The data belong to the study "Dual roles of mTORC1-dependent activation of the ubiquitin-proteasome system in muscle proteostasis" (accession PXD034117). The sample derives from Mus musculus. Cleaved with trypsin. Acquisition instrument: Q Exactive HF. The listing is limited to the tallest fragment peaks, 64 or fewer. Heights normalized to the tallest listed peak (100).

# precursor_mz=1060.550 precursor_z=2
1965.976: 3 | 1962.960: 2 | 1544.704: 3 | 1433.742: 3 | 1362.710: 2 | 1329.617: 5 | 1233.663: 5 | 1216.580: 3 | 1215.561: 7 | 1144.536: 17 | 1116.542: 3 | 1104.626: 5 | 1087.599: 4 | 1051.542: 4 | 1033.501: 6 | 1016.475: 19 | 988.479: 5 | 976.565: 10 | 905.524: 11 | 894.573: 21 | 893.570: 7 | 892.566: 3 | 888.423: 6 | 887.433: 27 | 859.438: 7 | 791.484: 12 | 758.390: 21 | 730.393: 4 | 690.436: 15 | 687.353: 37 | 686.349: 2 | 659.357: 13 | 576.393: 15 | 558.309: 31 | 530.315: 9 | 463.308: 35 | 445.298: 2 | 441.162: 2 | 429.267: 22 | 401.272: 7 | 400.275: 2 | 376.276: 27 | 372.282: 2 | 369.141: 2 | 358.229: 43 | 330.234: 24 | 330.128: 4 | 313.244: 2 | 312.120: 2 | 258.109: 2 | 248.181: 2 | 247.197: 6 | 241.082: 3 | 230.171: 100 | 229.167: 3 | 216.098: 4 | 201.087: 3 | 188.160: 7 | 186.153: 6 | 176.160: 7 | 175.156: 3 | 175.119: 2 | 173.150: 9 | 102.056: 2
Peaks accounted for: 376.276: y1 +K[TMT6plex], 463.308: y2 +S, 576.393: y3 +L, 690.436: y4 +N, 791.484: y5 +T, 905.524: y6 +N, 976.565: y7 +A, 1104.626: y8 +Q, 1233.663: y9 +E, 1362.710: y10 +E, 1433.742: y11 +A, 358.229: b1 +[TMT6plex]-Q, 429.267: b2 +A, 558.309: b3 +E, 687.353: b4 +E, 758.390: b5 +A, 887.433: b6 +E, 1016.475: b7 +E, 1144.536: b8 +Q, 1215.561: b9 +A, 1329.617: b10 +N, 1544.704: b12 +TN, 445.298: y2-18, 1087.599: y8-17, 330.234: a1, 401.272: a2, 530.315: a3, 659.357: a4, 730.393: a5, 859.438: a6, 988.479: a7, 1116.542: a8, 1051.542: p-18^2+, 201.087: int AE, 216.098: int NT, 258.109: int EQ, 312.120: int AEE-18, 330.128: int AEE, 102.056: E immonium, 230.171: cleaved tag
Proposed peptide: [TMT6plex]-QAEEAEEQANTNLSK[TMT6plex] (prob. 99%)
Elemental formula: C82[13C]8H148N22[15N]2O34
Calculated mass: 2119.0799 Da
Backbone bonds with an ion: 14 of 14